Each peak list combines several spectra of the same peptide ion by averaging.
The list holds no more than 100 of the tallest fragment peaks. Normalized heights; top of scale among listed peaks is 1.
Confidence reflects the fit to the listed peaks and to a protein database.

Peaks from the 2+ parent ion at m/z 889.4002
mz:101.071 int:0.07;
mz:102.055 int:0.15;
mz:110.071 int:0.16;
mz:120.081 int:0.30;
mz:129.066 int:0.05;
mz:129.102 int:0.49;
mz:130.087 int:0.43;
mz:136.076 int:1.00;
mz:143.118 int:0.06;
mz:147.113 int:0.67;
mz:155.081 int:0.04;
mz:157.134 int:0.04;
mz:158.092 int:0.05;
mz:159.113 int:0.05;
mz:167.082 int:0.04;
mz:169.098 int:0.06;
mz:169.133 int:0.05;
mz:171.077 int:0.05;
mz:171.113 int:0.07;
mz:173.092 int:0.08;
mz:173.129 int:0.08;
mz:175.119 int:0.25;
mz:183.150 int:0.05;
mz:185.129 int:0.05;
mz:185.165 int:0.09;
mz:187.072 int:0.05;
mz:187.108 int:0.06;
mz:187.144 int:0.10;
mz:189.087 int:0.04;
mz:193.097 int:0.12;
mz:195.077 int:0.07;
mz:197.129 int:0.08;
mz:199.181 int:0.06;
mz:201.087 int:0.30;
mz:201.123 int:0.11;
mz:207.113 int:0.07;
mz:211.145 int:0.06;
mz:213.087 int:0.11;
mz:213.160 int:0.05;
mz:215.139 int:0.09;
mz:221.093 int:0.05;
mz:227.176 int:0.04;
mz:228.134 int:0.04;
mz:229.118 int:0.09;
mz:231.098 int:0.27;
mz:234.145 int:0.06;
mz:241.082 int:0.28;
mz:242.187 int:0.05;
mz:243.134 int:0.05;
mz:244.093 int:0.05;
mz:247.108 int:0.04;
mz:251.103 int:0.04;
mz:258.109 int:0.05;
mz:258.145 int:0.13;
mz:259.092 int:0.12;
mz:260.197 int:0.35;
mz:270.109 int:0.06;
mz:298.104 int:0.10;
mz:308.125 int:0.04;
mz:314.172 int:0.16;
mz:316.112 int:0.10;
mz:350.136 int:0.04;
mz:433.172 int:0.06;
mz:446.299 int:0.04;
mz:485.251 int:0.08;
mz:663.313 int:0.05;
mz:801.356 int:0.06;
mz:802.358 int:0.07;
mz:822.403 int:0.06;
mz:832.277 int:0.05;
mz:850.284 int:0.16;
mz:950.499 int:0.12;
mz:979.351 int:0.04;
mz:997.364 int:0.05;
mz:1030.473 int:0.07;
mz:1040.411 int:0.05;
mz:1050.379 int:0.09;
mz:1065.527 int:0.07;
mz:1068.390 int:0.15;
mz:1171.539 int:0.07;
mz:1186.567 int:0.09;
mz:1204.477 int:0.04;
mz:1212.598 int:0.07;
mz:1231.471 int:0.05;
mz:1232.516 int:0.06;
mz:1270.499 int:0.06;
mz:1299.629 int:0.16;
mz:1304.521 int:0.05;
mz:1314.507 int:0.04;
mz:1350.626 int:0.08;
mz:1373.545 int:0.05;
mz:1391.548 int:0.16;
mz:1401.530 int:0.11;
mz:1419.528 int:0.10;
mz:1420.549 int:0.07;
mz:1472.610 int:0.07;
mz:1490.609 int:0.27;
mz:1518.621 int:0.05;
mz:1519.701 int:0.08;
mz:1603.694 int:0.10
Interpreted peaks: 147.113 -> y1 | 260.197 -> y2 | 446.299 -> y4 | 1065.527 -> y9 | 1212.598 -> y10 | 1299.629 -> y11 | 1519.701 -> y13 | 259.092 -> b2 | 316.112 -> b3 | 850.284 -> b7 | 997.364 -> b8 | 1068.390 -> b9 | 1231.471 -> b10 | 1419.528 -> b12 | 1518.621 -> b13 | 129.102 -> y1-H2O | 130.087 -> y1-NH3 | 242.187 -> y2-H2O | 241.082 -> b2-H2O | 298.104 -> b3-H2O | 832.277 -> b7-H2O | 979.351 -> b8-H2O | 1050.379 -> b9-H2O | 1314.507 -> b11-H2O | 1401.530 -> b12-H2O | 102.055 -> a1 | 231.098 -> a2 | 1040.411 -> a9 | 1391.548 -> a12 | 1490.609 -> a13 | 159.113 -> int. SV-CO | 169.098 -> int. SV-H2O | 171.077 -> int. TS-H2O | 185.165 -> int. VL-CO | 187.072 -> int. EG | 187.108 -> int. SV | 189.087 -> int. TS | 193.097 -> int. GY-CO | 213.160 -> int. VL | 221.093 -> int. GY | 251.103 -> int. YS | 308.125 -> int. GYS | 350.136 -> int. EGY | 120.081 -> immonium F | 136.076 -> immonium Y | 1420.549 -> b12 M+1
Call: EEGYSFDFAYTSVLK and a sodium ion in place of a proton (+21.982 Da), position not fixed by the fragments (99%)
Protein match: 2,3-bisphosphoglycerate-dependent phosphoglycerate mutase (gpmA, P62707); Position in protein: 47-61

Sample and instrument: Sample species: Escherichia coli. The spectra were recorded with HCD fragmentation.